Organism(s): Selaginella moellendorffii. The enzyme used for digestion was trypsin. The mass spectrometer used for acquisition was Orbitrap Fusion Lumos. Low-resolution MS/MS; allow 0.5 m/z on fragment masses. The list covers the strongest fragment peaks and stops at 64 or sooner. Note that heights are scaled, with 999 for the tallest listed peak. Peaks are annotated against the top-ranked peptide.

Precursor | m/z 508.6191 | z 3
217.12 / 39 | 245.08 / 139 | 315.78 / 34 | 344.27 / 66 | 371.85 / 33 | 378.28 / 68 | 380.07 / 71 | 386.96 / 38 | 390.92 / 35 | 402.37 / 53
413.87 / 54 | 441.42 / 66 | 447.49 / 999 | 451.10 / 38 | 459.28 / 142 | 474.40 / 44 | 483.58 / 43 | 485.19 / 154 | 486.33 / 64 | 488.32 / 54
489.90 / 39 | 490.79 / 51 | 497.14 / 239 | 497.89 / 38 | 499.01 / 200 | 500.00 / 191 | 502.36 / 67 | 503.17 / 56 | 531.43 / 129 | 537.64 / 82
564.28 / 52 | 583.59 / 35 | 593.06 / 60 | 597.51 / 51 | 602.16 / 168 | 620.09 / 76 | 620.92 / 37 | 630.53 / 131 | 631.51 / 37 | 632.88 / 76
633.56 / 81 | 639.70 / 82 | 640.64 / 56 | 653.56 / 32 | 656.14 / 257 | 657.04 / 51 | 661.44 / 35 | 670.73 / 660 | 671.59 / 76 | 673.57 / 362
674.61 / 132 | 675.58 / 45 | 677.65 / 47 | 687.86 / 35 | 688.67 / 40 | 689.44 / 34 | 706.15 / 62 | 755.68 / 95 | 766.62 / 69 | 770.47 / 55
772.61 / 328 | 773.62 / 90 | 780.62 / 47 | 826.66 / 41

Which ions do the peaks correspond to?
* 402.37 = y4
* 447.49 = y12^3
* 485.19 = y13^3
* 531.43 = y5
* 537.64 = y10^2
* 564.28 = b5
* 602.16 = y11^2
* 630.53 = y6
* 631.51 = y6+i
* 670.73 = y12^2
* 766.62 = b7

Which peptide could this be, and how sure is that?
ALHELSDKVEAAIK
ID confidence: 99%

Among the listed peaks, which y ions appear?
y4, y5, y6, y10, y11, y12 and y13.